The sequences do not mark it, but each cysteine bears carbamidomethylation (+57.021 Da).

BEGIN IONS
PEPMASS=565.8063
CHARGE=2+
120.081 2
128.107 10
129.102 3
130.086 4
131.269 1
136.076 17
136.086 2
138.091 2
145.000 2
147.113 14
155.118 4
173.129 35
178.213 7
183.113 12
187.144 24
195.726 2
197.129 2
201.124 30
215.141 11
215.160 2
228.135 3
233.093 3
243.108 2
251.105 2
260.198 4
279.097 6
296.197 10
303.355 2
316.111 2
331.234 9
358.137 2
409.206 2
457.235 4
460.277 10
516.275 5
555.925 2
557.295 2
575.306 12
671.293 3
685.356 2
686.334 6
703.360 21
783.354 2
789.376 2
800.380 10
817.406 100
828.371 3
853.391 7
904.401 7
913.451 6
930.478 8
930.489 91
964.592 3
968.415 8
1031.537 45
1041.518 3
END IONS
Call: VTLNQDEALK
Confidence in the match: near certain
Modifications: none
Molecular formula: C48H83N13O18
Monoisotopic mass: 1129.5979 Da
Mass error: +0.1 ppm
Explained intensity: 80%
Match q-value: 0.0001
Protein: Isoleucine--tRNA ligase, cytoplasmic (LOC113503469, A0A7E5WKN8)
Species: Trichoplusia ni
Labelled peaks:
147.113  y1
260.198  y2
331.234  y3
460.277  y4
575.306  y5
703.360  y6
817.406  y7
409.206  y7^2
930.489  y8
1031.537  y9
516.275  y9^2
201.124  b2
800.380  b7
129.102  y1-H2O
130.086  y1-NH3
685.356  y6-H2O
686.334  y6-NH3
457.235  y8-NH3^2
183.113  b2-H2O
296.197  b3-H2O
783.354  b7-NH3
173.129  a2
557.295  precursor-NH3^2
187.144  int TL-CO
197.129  int TL-H2O
215.141  int TL
228.135  int LN
243.108  int NQ
358.137  int NQD

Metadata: Species listed for the study: Spodoptera frugiperda and Trichoplusia ni. Peptides were produced with trypsin as the protease. Charge deconvolution was applied to those fragments whose charge was readable.